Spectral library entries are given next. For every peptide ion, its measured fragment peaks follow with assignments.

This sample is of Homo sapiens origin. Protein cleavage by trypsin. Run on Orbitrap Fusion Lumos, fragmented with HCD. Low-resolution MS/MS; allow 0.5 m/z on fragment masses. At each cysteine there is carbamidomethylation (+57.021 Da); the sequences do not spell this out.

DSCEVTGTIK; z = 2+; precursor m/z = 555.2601
-----
- '127.0' '47'
- '129.0' '18' y1-H2O
- '130.1' '8'
- '136.1' '9'
- '145.1' '26'
- '146.9' '21' y1
- '155.0' '6'
- '157.1' '8'
- '163.0' '17'
- '173.0' '45'
- '175.1' '8' a2
- '191.0' '23'
- '203.1' '7' b2
- '205.0' '6'
- '242.0' '26' y2-H2O
- '255.1' '15'
- '260.1' '41' y2
- '272.1' '7'
- '288.0' '7'
- '298.0' '6'
- '299.0' '13'
- '302.1' '10'
- '317.0' '26'
- '320.0' '15'
- '327.0' '19'
- '341.2' '7'
- '345.1' '22' b3-H2O
- '355.1' '9'
- '361.2' '10' y3
- '367.1' '9'
- '373.1' '6'
- '400.3' '7' y4-H2O
- '418.3' '41' y4
- '419.2' '12' y4 13C
- '440.1' '7'
- '446.2' '7'
- '451.2' '6'
- '460.3' '8'
- '474.1' '10' b4-H2O
- '488.5' '8'
- '489.3' '8'
- '492.0' '10' b4
- '501.2' '13' y5-H2O
- '502.4' '6'
- '509.0' '7'
- '519.3' '100' y5
- '520.3' '26' y5 13C
- '537.3' '15'
- '538.2' '13'
- '546.3' '13' parent-H2O^2
- '573.2' '7' b5-H2O
- '600.3' '7' y6-H2O
- '618.3' '86' y6
- '619.2' '23' y6 13C
- '729.4' '22' y7-H2O
- '730.3' '10'
- '747.3' '92' y7
- '748.4' '34' y7 13C
- '832.4' '10'
- '850.4' '59' b8
- '851.3' '26' b8 13C
- '919.4' '9'
- '937.4' '51'
- '938.4' '27'
-----
Match confidence: confident